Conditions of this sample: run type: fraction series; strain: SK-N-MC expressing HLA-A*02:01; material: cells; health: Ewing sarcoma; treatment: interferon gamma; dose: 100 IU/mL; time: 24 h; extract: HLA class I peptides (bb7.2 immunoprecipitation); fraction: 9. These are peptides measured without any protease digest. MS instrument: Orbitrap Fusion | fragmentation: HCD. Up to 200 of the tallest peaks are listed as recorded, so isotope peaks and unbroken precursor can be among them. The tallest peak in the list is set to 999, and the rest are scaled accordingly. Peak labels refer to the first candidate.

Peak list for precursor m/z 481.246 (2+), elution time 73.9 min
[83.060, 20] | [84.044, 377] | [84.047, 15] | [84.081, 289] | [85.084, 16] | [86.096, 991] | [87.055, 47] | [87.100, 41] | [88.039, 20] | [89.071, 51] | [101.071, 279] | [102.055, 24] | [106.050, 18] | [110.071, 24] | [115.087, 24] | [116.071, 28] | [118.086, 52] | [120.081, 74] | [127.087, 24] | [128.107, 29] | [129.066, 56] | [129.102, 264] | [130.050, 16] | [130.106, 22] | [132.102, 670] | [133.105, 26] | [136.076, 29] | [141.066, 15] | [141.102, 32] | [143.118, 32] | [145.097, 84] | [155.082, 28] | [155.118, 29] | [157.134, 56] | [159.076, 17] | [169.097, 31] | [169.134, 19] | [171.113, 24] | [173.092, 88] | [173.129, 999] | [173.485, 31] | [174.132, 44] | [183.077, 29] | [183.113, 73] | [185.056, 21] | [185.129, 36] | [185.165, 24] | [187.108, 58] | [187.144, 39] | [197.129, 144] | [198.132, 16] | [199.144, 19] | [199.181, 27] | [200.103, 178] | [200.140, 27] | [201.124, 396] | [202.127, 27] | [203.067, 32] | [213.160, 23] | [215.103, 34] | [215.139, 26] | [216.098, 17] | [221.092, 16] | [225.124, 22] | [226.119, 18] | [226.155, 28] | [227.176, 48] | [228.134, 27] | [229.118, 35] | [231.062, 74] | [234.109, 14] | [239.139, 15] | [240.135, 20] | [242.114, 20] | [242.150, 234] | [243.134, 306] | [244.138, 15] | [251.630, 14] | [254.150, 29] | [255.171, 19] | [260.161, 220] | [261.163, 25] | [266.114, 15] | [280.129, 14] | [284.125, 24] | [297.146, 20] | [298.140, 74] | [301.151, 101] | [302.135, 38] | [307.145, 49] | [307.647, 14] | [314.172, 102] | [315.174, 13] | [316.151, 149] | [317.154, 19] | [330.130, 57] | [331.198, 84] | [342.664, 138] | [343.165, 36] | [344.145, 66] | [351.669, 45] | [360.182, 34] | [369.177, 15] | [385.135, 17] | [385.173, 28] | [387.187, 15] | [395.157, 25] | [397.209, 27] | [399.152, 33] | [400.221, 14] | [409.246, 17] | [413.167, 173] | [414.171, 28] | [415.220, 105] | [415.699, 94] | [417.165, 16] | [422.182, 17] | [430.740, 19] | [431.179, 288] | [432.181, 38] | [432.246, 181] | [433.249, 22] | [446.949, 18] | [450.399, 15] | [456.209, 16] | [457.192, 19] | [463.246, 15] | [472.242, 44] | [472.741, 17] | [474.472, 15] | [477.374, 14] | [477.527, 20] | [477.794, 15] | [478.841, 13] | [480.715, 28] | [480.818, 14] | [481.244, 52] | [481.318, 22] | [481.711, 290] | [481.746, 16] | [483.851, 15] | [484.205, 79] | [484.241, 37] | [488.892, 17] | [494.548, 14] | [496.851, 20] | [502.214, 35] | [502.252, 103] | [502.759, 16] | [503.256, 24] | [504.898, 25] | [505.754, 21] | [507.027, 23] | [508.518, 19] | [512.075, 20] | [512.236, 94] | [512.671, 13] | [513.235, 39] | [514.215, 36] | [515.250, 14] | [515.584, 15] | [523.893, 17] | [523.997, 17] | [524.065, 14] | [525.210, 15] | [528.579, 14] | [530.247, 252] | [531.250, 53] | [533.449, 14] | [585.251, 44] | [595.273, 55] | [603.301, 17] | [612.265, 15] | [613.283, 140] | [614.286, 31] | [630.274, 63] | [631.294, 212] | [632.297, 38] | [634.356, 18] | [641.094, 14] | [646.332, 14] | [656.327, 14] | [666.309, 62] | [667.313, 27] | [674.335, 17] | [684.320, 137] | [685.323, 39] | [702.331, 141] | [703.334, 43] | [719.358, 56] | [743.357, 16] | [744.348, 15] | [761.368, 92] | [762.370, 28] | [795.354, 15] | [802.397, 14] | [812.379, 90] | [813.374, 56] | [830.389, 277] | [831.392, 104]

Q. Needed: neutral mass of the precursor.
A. It is 960.477 Da, since (m/z − 1.00728) × 2 gives that value.

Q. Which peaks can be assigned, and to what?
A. y1 +L (132.102); y2 +Q (260.161); y3 +A (331.198); y4 +T (432.246); y7 +DDV (761.368); b2 +SL (201.124); b3 +D (316.151); b4 +D (431.179); b5 +V (530.247); b6 +T (631.294); b7 +A (702.331); b8 +Q (830.389); y2-H2O (242.150); y2-NH3 (243.134); y3-NH3 (314.172); y4-NH3 (415.220); y7-H2O (743.357); y7-NH3 (744.348); b2-H2O (183.113); b3-H2O (298.140); b4-H2O (413.167); b5-H2O (512.236); b6-H2O (613.283); b7-H2O (684.320); b8-H2O (812.379); a2 (173.129); a5 (502.252); a6 (603.301); a7 (674.335); a8 (802.397); p-H2O^2 (472.242); p^2 (481.244); TA-CO internal (145.097); TA-H2O internal (155.082); TA internal (173.092); DV-CO internal (187.108); AQ internal (200.103); DD-CO internal (203.067); DV internal (215.103); LD internal (229.118); DD internal (231.062); TAQ internal (301.151); DDV internal (330.130); LDD internal (344.145); DVTA internal (387.187); VTAQ internal (400.221); immonium Q-NH3 (84.044); immonium L/I (86.096); immonium D (88.039); immonium Q (101.071); immonium L/I isotope (87.100); y1 isotope (133.105); a2 isotope (174.132); b2 isotope (202.127); y2-NH3 isotope (244.138); y2 isotope (261.163); y3-NH3 isotope (315.174); b3 isotope (317.154); b4-H2O isotope (414.171); b4 isotope (432.181); y4 isotope (433.249); p-H2O^2 isotope (472.741); p^2 isotope (481.746); a5 isotope (503.256); b5-H2O isotope (513.235); b5 isotope (531.250); b6-H2O isotope (614.286); b6 isotope (632.297); b7-H2O isotope (685.323); b7 isotope (703.334); y7 isotope (762.370); b8 isotope (831.392)

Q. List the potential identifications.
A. SLDDVTAQL
Assignment confidence: 99%
Other possibilities: nothing close

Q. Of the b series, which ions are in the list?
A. b2, b3, b4, b5, b6, b7 and b8.

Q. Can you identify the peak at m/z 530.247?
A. mz=530.247; ion=b5; description=the first 5 residues (SLDDV), charge 1+

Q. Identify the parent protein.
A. Ras-associated and pleckstrin homology domains-containing protein 1 (RAPH1, Q70E73), residues 152 to 160.

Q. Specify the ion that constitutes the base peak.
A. The peak at m/z 173.129 is assigned to a2, which represents the first 2 residues (SL), charge 1+, minus CO.